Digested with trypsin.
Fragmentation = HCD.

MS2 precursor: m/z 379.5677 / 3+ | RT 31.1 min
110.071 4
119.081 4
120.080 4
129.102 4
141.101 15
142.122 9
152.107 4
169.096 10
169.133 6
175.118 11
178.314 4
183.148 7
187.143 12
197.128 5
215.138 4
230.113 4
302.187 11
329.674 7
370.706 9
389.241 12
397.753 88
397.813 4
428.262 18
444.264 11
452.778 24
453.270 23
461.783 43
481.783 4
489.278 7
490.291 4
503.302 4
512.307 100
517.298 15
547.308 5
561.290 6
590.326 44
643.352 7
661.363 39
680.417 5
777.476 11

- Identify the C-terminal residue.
  Arginine, written R.

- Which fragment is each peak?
  175.118 = y(1); 187.143 = a(2); 197.128 = b(2)-H2O; 215.138 = b(2); 230.113 = int. TQ; 389.241 = y(7)-NH3 2+; 397.753 = y(7) 2+; 428.262 = y(4); 453.270 = y(8)-NH3 2+; 461.783 = y(8) 2+; 503.302 = y(9)-H2O 2+; 512.307 = y(9) 2+; 680.417 = y(6)-NH3; 777.476 = y(7)-NH3

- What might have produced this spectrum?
  LTQPLRPVGR, probability 0.99